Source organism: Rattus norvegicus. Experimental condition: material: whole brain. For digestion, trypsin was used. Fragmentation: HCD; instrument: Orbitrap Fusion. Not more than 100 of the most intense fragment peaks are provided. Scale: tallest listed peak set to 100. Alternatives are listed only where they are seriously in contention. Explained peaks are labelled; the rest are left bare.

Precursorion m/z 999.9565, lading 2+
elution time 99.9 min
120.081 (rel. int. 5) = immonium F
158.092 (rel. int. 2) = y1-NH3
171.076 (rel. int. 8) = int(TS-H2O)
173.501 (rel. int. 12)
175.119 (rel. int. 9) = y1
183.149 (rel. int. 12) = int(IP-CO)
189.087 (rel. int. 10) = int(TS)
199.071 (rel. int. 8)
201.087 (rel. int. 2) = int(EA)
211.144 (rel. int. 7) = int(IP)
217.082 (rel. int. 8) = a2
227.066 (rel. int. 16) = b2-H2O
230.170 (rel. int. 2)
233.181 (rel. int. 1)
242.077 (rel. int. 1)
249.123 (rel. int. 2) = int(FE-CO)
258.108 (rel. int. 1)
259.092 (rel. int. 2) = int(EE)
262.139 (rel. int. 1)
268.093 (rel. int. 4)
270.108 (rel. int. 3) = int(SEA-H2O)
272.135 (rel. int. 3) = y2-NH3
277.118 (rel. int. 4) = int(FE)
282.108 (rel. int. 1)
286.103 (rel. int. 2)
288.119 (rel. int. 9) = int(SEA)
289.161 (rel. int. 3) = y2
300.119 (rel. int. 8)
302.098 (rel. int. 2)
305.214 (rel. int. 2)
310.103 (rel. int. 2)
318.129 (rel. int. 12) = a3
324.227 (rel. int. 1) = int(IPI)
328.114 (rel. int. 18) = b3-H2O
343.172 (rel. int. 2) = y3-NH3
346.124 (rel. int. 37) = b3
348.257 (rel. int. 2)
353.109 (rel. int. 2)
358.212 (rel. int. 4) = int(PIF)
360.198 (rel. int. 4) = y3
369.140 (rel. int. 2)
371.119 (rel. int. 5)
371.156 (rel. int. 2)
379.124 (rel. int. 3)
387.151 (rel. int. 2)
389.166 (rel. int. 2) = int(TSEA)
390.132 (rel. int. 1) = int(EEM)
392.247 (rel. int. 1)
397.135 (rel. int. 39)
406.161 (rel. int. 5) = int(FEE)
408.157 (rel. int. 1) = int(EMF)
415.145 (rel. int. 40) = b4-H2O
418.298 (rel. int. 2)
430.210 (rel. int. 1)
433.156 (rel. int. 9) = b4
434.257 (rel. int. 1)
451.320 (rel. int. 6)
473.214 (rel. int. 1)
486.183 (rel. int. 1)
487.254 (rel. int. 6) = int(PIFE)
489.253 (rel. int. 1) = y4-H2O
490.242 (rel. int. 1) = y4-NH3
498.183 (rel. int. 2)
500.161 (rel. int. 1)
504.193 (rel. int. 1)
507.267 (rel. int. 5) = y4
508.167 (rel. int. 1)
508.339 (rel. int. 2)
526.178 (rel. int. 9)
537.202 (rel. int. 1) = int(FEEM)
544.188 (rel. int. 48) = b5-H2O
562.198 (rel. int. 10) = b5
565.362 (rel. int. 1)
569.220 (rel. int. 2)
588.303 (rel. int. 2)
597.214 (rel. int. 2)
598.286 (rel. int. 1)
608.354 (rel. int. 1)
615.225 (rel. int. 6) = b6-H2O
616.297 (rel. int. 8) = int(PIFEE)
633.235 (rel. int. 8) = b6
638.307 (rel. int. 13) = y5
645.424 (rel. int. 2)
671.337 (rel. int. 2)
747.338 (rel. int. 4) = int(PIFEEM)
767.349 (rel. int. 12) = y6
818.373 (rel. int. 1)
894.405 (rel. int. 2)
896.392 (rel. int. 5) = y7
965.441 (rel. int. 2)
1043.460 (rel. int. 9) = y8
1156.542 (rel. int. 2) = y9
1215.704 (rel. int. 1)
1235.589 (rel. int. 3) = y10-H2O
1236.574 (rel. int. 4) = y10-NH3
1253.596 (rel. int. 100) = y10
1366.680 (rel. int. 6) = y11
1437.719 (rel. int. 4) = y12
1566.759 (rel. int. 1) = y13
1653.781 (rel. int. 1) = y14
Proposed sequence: (+42.01)-SDTSEAIPIFEEMFANR - 99%
Calculated mass: 1997.9041 Da | Precursor mass error: -2.8 ppm | Bond coverage: 14 of 16 | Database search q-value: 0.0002 | Order not shown by the fragments: S1-T3